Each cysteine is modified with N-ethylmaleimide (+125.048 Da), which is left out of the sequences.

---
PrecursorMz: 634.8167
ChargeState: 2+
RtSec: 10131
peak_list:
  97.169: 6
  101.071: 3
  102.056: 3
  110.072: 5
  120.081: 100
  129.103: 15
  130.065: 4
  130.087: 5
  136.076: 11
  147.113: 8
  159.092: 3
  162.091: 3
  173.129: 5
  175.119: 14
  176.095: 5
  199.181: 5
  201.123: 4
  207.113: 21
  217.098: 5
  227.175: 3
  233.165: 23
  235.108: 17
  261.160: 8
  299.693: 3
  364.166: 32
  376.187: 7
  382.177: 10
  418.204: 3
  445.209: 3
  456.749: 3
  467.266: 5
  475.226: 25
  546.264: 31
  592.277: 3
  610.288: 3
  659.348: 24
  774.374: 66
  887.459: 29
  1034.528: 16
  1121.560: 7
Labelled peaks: 175.119 y1, 418.204 y3, 475.226 y4, 546.264 y5, 659.348 y6, 774.374 y7, 887.459 y8, 1034.528 y9, 1121.560 y10, 235.108 b2, 382.177 b3, 610.288 b5, 217.098 b2-H2O, 364.166 b3-H2O, 592.277 b5-H2O, 207.113 a2, 233.165 int FI-CO, 261.160 int FI, 376.187 int FID, 102.056 imm. E, 120.081 imm. F
Candidate: FSFIDLAGNER [99%]
PTMs: none; Molecular formula: C57H85N15O18; Monoisotopic mass: 1267.6197 Da; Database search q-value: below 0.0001; Protein's organism: Drosophila melanogaster; Neutral mass: 1267.619 Da; Stretches of unproven order: N9-E10

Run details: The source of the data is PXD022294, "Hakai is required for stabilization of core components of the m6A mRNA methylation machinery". Taxon: Drosophila melanogaster. Recorded for this sample: strain: S2R+; material: cells; genotype: control knockdown (lacZ dsRNA). Protease used: trypsin. Instrument: Q Exactive Plus; fragmentation: HCD.